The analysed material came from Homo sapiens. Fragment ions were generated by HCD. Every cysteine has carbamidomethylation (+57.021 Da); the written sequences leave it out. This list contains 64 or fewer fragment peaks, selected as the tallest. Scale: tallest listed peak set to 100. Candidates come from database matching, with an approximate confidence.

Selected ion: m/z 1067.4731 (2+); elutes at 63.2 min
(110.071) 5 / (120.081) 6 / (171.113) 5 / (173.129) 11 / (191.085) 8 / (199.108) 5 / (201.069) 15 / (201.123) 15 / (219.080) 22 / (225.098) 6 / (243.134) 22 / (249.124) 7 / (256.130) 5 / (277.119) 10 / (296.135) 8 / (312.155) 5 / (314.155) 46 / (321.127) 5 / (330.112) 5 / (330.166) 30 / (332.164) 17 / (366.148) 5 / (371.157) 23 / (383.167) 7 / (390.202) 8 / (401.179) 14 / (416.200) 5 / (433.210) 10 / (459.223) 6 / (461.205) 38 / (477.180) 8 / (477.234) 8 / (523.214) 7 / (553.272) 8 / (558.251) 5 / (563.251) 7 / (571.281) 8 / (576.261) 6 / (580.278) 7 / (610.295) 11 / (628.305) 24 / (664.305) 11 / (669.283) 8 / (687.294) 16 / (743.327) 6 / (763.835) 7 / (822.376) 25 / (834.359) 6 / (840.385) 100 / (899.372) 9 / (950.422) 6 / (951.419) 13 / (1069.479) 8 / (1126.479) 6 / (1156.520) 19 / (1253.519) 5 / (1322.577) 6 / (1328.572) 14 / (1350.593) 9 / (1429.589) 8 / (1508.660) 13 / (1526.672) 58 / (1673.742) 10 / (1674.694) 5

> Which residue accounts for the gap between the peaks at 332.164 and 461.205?
Observed 129.041, residue mass 129.043, matched to glutamate (E).

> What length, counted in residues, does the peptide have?
It has 21 residues.

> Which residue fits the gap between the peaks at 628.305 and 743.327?
Spacing 115.022 -> asparagine (N) with deamidation, residue mass 115.027.

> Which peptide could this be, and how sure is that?
MSLEFPTGDSTQPN[Deamidated]GGLSHTG (99%)

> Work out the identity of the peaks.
{"840.39": "y9", "1526.67": "y16", "314.16": "b3-H2O", "461.21": "b4", "330.17": "internal SLE", "822.38": "y9-H2O", "628.31": "y7", "371.16": "internal PTGD", "243.13": "internal LE", "219.08": "b2", "1156.52": "y12", "332.16": "b3", "201.07": "b2-H2O", "201.12": "internal SL", "1328.57": "y14", "401.18": "y4", "1508.66": "y16-H2O", "951.42": "y10-NH3", "173.13": "internal SL-CO", "610.30": "y7-H2O", "433.21": "a4", "277.12": "internal EF", "1673.74": "y17", "390.20": "internal LEF", "191.09": "a2", "553.27": "y6-H2O", "296.14": "y3-H2O", "477.23": "internal SLEF", "571.28": "y6", "763.84": "y16++", "383.17": "y4-H2O", "249.12": "internal EF-CO", "120.08": "imm. F", "950.42": "y10-H2O", "225.10": "internal SH", "743.33": "y8", "171.11": "internal GL", "312.16": "internal SLE-H2O", "199.11": "internal PT", "110.07": "imm. H", "256.13": "internal PTG"}

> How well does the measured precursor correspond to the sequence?
Calc. m/z 1067.4733, error -0.2 ppm.

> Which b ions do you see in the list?
b2, b3 and b4.

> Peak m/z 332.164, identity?
The m/z 332.164 peak is b3, meaning the first 3 residues (MSL), charge 1+.